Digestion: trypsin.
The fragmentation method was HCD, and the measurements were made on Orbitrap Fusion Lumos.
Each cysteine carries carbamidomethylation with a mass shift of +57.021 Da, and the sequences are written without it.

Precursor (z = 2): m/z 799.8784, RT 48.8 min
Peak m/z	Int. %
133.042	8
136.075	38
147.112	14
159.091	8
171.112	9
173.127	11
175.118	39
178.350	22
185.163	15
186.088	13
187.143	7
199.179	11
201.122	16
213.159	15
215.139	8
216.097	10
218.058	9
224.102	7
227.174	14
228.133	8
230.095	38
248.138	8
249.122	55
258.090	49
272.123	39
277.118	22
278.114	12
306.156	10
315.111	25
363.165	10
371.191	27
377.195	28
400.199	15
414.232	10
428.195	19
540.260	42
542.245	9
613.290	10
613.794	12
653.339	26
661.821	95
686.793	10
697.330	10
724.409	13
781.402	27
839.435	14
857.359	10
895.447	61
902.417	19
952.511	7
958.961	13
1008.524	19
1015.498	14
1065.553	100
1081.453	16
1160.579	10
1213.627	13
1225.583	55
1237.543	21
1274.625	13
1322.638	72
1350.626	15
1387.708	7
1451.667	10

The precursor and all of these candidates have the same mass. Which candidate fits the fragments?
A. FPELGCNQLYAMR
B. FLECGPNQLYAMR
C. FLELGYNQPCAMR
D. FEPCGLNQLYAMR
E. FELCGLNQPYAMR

D, namely FEPCGLNQLYAMR.

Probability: 0.99
Peak annotations: 133.042 = imm C(cam) | 136.075 = imm Y | 171.112 = int. GL | 175.118 = y1+ | 218.058 = int. CG | 228.133 = int. LN | 230.095 = int. PC-CO | 249.122 = a2+ | 258.090 = int. PC | 277.118 = b2+ | 306.156 = y2+ | 315.111 = int. PCG | 377.195 = y3+ | 428.195 = int. PCGL | 540.260 = y4+ | 613.290 = y10++ | 613.794 = y10++ isotope | 653.339 = y5+ | 661.821 = y11++ | 781.402 = y6+ | 895.447 = y7+ | 1008.524 = y8+ | 1065.553 = y9+ | 1225.583 = y10+ | 1322.638 = y11+ | 1451.667 = y12+